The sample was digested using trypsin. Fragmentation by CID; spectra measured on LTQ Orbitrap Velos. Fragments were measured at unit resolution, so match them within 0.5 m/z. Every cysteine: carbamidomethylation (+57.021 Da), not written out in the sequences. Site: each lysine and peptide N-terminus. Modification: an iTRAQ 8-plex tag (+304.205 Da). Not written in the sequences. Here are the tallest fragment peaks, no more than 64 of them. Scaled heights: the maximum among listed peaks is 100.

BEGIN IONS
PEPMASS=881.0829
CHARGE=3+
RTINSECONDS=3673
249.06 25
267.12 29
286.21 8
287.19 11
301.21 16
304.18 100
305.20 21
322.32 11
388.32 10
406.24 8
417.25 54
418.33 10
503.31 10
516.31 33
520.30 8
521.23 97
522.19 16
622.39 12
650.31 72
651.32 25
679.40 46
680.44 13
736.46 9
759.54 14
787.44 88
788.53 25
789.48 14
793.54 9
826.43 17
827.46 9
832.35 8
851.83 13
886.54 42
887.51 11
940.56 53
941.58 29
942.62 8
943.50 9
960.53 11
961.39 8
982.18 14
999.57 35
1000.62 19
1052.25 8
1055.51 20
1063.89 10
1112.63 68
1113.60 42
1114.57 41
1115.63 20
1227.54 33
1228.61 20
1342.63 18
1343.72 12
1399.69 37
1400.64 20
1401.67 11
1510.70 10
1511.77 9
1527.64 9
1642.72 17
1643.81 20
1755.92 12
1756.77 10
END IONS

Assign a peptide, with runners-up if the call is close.
TDEHVIDQGDDGDNFYVIER
Match probability: 99%
Also possible: -

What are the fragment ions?
304.18 y2+ | 417.25 y3+ | 516.31 y4+ | 679.40 y5+ | 826.43 y6+ | 940.56 y7+ | 1055.51 y8+ | 1112.63 y9+ | 1227.54 y10+ | 1342.63 y11+ | 1399.69 y12+ | 1527.64 y13+ | 1642.72 y14+ | 1755.92 y15+ | 406.24 b1+ | 521.23 b2+ | 650.31 b3+ | 787.44 b4+ | 886.54 b5+ | 999.57 b6+ | 851.83 b13++ | 982.18 b15++ | 1063.89 b16++ | 286.21 y2-H2O+ | 287.19 y2-NH3+ | 1510.70 y13-NH3+ | 503.31 b2-H2O+ | 622.39 a3+ | 418.33 y3+ M+1 | 522.19 b2+ M+1 | 651.32 b3+ M+1 | 680.44 y5+ M+1 | 788.53 b4+ M+1 | 827.46 y6+ M+1 | 887.51 b5+ M+1 | 941.58 y7+ M+1 | 1000.62 b6+ M+1 | 1113.60 y9+ M+1 | 1228.61 y10+ M+1 | 1343.72 y11+ M+1 | 1400.64 y12+ M+1 | 1511.77 y13-NH3+ M+1 | 1643.81 y14+ M+1 | 1756.77 y15+ M+1

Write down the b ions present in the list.
b1, b2, b3, b4, b5, b6, b13, b15 and b16.